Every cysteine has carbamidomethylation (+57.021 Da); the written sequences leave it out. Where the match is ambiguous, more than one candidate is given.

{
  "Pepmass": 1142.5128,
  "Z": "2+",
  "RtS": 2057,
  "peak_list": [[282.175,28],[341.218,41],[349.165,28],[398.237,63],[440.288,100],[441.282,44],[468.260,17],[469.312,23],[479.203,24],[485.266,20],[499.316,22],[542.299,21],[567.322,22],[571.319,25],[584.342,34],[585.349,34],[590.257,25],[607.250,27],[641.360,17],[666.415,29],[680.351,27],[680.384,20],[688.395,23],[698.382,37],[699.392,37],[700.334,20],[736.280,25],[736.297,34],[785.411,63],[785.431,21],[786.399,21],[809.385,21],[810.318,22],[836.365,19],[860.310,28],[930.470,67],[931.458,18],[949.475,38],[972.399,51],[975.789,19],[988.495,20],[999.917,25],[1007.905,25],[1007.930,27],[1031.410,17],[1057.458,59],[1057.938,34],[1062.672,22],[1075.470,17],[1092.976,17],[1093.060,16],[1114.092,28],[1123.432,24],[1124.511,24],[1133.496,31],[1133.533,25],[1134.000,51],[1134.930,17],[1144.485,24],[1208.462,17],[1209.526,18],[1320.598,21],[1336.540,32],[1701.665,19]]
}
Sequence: VAVAVGSGGSYGAEDEVEEESDK, near certain, 99%
Mods: none
Elemental formula: C94H146N24O42
Calculated mass: 2283.0026 Da
Intensity explained: 41%
Backbone bonds with an ion: 15 of 22
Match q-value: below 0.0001
Protein: Protein YIPF2 (YIPF2, Q9BWQ6)
Protein positions: 40-62
Precursor neutral mass: 2283.011 Da
Order not shown by the fragments: G6-S7, G12-A13, E14-D15, E16-V17, S21-K23
Marked peaks: 440.288 b5; 930.470 b11-H2O; 785.411 b10; 1057.458 y21^2; 972.399 y19^2; 1134.000 parent-NH3^2; 341.218 b4; 698.382 b9; 584.342 b7; 736.297 y6; 1336.540 y12; 1133.496 parent-H2O^2; 349.165 y3; 607.250 y5; 1007.930 y20^2; 1320.598 b15; 680.384 b9-H2O; 1208.462 y10; 641.360 b8; 1092.976 y22^2

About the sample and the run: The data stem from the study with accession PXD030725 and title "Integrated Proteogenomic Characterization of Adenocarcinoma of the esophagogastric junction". Source species: Homo sapiens. Sample details: material: esophagogastric junction tissue. Proteins were digested with trypsin. Mass spectrometer used: autoflex.